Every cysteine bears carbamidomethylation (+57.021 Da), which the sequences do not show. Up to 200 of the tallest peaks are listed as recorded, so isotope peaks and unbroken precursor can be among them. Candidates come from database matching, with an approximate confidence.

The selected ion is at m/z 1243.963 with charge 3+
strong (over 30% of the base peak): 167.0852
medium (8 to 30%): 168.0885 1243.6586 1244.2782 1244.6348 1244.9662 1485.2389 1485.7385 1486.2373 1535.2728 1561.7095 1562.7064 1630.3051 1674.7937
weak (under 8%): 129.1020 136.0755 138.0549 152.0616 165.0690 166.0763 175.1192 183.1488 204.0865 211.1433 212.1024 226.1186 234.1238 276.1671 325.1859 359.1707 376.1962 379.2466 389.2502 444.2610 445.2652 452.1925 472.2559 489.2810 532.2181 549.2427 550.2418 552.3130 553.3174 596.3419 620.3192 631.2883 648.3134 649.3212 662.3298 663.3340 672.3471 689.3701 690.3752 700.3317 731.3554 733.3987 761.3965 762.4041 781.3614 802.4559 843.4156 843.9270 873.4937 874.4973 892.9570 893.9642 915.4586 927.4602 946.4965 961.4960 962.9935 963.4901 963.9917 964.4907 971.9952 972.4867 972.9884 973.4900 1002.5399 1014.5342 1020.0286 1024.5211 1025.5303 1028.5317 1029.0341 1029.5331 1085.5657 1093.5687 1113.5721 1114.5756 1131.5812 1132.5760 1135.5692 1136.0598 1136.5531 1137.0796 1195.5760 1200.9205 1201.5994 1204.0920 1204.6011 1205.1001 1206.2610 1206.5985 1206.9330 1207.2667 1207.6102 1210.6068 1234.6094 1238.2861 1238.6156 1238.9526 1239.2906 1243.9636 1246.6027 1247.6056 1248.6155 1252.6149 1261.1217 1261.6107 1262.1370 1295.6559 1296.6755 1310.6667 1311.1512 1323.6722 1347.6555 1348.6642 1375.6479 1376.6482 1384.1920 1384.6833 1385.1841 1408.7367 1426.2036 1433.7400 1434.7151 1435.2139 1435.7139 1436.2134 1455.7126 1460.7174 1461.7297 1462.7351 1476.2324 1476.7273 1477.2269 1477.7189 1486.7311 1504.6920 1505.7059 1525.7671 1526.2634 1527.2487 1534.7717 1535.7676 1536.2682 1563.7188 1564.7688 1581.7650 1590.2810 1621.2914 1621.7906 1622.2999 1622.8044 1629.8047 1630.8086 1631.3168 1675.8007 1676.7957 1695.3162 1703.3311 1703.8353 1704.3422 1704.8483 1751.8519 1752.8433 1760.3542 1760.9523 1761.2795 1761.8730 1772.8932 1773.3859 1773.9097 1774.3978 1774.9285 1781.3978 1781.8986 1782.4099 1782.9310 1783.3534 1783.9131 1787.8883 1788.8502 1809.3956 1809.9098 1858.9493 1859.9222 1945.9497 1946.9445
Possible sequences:
- IPNFW[+3.9949]VTTFVNHPQVSALLGEEDEEALHYLTR (probable, 90%)
Modified residues: oxidation to kynurenine on W5 | Elemental formula: C170H253N43O52 | Cleavages seen: 29 of 31 | Protein: Protein SET (SET, Q01105) | Position in protein: 91-122 | Neutral mass: 3728.867 Da | Order not fixed by the main ion series: P13-Q14, S16-A17
Peak labels: imm. Y 136.0755; y1 175.1192; a2 183.1488; b2 211.1433; PN internal 212.1024; PQ internal 226.1186; y2 276.1671; b3 325.1859; PNF internal 359.1707; y3 389.2502; a4 444.2610; a4 13C 445.2652; NFW[+3.9949] internal 452.1925; b4 472.2559; PNFW[+3.9949] internal 549.2427; PNFW[+3.9949] internal 13C 550.2418; y4 552.3130; y4 13C 553.3174; PQVSAL internal 596.3419; PNFW[+3.9949]V internal 648.3134; PNFW[+3.9949]V internal 13C 649.3212; b5 662.3298; b5 13C 663.3340; y5-NH3 672.3471; y5 689.3701; y5 13C 690.3752; a6 733.3987; b6 761.3965; b6 13C 762.4041; y13 2+ 781.3614; y6 802.4559; b14 2+ 843.4156; y7 873.4937; y7 13C 874.4973; b15 2+ 892.9570; b16-H2O 2+ 927.4602; b17-H2O 2+ 962.9935; b8 963.4901; b8 13C 964.4907; b17 2+ 971.9952; y8 1002.5399; b18-NH3 2+ 1020.0286; b18 2+ 1028.5317; b18 2+ 13C 1029.0341; b18 2+ 13C2 1029.5331; b20 2+ 1113.5721; y9 1131.5812; y9 13C 1132.5760; y20 2+ 1135.5692; y21-NH3 2+ 1195.5760; y21 2+ 1204.0920; y21 2+ 13C 1204.6011; y21 2+ 13C2 1205.1001; y31 3+ 1206.2610; y31 3+ 13C 1206.5985; y31 3+ 13C2 1206.9330; y31 3+ 13C3 1207.2667; prec-NH3 3+ 1238.2861; prec-NH3 3+ 13C 1238.6156; prec-NH3 3+ 13C2 1238.9526; prec-NH3 3+ 13C3 1239.2906; prec 3+ 1243.9636; y10 1246.6027; y10 13C 1247.6056; y10 13C2 1248.6155; y22-NH3 2+ 1252.6149; y22 2+ 1261.1217; y23 2+ 1310.6667; b11 1323.6722; y11 1375.6479; y11 13C 1376.6482; y24 2+ 1384.1920; y24 2+ 13C 1384.6833; y24 2+ 13C2 1385.1841; y25-NH3 2+ 1426.2036; y25 2+ 1434.7151; y25 2+ 13C 1435.2139; y25 2+ 13C2 1435.7139; y25 2+ 13C3 1436.2134; b26-H2O 2+ 1455.7126; b12 1460.7174; b12 13C 1461.7297; b12 13C2 1462.7351; y26-H2O 2+ 1476.2324; y26-NH3 2+ 1476.7273; y26-NH3 2+ 13C 1477.2269; y26-NH3 2+ 13C2 1477.7189; y26 2+ 1485.2389; y26 2+ 13C 1485.7385; y26 2+ 13C2 1486.2373; y26 2+ 13C3 1486.7311; y12 1504.6920; y12 13C 1505.7059; y27-H2O 2+ 1525.7671; y27-H2O 2+ 13C 1526.2634; y27 2+ 1534.7717; y27 2+ 13C 1535.2728; y27 2+ 13C2 1535.7676; y27 2+ 13C3 1536.2682; y13 1561.7095; y13 13C 1562.7064; y13 13C2 1563.7188; y28-NH3 2+ 1621.2914; y28-NH3 2+ 13C 1621.7906; y28-NH3 2+ 13C2 1622.2999; y28-NH3 2+ 13C3 1622.8044; y28 2+ 1629.8047; y28 2+ 13C 1630.3051; y28 2+ 13C2 1630.8086; y28 2+ 13C3 1631.3168; y14 1674.7937; y14 13C 1675.8007; y14 13C2 1676.7957; y29 2+ 1703.3311; y29 2+ 13C 1703.8353; y29 2+ 13C2 1704.3422; y29 2+ 13C3 1704.8483; y30-NH3 2+ 1751.8519; y30 2+ 1760.3542; y15 1787.8883; y17 1945.9497; y17 13C 1946.9445

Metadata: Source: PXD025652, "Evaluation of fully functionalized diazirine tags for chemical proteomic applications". Organism of origin: Homo sapiens. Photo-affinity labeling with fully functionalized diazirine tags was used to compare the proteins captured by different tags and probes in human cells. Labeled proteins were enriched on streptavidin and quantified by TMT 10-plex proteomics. The digestion used trypsin. Fragmentation: HCD; instrument: Orbitrap Fusion Lumos.